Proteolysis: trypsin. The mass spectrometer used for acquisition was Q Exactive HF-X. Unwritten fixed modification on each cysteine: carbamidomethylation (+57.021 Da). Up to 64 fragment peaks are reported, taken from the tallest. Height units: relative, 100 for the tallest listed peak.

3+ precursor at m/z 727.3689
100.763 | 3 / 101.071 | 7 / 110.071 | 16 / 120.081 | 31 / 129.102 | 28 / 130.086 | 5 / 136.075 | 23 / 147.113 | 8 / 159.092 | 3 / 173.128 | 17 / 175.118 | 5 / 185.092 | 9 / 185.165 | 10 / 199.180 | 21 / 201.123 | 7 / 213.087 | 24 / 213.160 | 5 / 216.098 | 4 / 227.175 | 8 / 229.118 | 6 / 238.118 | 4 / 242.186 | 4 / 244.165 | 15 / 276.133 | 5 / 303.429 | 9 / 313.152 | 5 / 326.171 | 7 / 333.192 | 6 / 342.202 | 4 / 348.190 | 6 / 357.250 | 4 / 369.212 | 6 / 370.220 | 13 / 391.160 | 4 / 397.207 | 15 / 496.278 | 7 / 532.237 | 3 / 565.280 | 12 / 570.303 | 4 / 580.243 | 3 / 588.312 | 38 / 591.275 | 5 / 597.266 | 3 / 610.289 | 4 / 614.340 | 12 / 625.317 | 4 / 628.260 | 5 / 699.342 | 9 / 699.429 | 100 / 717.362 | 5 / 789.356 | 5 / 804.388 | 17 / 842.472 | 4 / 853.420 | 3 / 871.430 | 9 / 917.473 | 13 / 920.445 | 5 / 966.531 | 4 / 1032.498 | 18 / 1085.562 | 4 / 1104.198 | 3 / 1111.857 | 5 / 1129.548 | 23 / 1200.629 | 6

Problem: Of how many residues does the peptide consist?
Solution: Its length is 19 residues.

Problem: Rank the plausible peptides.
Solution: SIFQDSFLIPDISEPGTWK
Confidence: 0.99
Other contenders: none in contention

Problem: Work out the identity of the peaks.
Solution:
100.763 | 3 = ? / 101.071 | 7 = immonium Q / 110.071 | 16 = ? / 120.081 | 31 = immonium F / 129.102 | 28 = y1-H2O / 130.086 | 5 = y1-NH3 / 136.075 | 23 = ? / 147.113 | 8 = y1 / 159.092 | 3 = immonium W / 173.128 | 17 = a2 / 175.118 | 5 = ? / 185.092 | 9 = ? / 185.165 | 10 = ? / 199.180 | 21 = ? / 201.123 | 7 = b2 / 213.087 | 24 = ? / 213.160 | 5 = ? / 216.098 | 4 = ? / 227.175 | 8 = ? / 229.118 | 6 = ? / 238.118 | 4 = ? / 242.186 | 4 = ? / 244.165 | 15 = ? / 276.133 | 5 = ? / 303.429 | 9 = ? / 313.152 | 5 = ? / 326.171 | 7 = internal IPD / 333.192 | 6 = y2 / 342.202 | 4 = ? / 348.190 | 6 = b3 / 357.250 | 4 = ? / 369.212 | 6 = ? / 370.220 | 13 = ? / 391.160 | 4 = internal FQD / 397.207 | 15 = ? / 496.278 | 7 = ? / 532.237 | 3 = ? / 565.280 | 12 = y10++ / 570.303 | 4 = y5-H2O / 580.243 | 3 = ? / 588.312 | 38 = y5 / 591.275 | 5 = b5 / 597.266 | 3 = ? / 610.289 | 4 = ? / 614.340 | 12 = ? / 625.317 | 4 = ? / 628.260 | 5 = ? / 699.342 | 9 = y6-H2O / 699.429 | 100 = ? / 717.362 | 5 = y6 / 789.356 | 5 = ? / 804.388 | 17 = y7 / 842.472 | 4 = ? / 853.420 | 3 = ? / 871.430 | 9 = ? / 917.473 | 13 = y8 / 920.445 | 5 = b8-H2O / 966.531 | 4 = ? / 1032.498 | 18 = y9 / 1085.562 | 4 = ? / 1104.198 | 3 = ? / 1111.857 | 5 = ? / 1129.548 | 23 = y10 / 1200.629 | 6 = ?

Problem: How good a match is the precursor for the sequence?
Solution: Expected m/z 727.3685; deviation +0.5 ppm.